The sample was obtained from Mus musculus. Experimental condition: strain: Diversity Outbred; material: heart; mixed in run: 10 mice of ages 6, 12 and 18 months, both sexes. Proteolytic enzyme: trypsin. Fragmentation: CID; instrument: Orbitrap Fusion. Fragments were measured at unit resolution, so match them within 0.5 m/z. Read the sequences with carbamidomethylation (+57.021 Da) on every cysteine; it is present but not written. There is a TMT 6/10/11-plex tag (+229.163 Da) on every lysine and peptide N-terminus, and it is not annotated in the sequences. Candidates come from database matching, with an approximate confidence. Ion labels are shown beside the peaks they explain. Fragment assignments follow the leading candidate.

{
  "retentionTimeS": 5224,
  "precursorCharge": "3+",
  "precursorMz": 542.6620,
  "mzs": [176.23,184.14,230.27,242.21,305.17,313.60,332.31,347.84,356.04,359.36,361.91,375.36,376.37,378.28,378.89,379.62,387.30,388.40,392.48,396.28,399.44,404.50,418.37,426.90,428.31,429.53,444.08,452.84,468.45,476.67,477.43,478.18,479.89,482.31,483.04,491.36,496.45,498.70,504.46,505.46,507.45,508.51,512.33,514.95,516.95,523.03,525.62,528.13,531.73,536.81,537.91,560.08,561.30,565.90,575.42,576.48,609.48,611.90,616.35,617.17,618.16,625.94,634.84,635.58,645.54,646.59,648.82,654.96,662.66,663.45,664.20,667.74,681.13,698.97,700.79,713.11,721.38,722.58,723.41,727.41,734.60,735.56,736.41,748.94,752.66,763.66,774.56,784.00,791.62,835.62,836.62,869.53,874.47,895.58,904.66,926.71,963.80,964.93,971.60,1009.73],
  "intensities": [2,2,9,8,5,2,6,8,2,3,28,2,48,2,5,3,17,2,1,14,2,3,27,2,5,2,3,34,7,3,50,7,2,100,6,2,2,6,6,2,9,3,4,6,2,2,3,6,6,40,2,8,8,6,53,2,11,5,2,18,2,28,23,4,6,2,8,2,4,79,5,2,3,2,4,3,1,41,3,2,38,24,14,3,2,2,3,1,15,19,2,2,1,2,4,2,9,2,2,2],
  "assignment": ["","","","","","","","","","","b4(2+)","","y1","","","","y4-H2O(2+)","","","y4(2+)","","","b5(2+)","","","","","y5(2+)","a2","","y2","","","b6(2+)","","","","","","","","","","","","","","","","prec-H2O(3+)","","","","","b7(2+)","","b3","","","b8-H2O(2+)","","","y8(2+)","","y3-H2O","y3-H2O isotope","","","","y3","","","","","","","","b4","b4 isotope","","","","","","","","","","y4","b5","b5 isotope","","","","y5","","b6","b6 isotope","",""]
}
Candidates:
  EHIIIQWTK: confident, 99%
Formula: C71[13C]8H126N16[15N]2O18
Calculated mass: 1624.9707 Da
Error: -4.0 ppm
Cleavages seen: 7 of 8
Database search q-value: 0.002
Protein match: Titin (Ttn, A2ASS6)
Residues: 31043-31051
Precursor neutral mass: 1624.964 Da
Order not fixed by the main ion series: H2-I3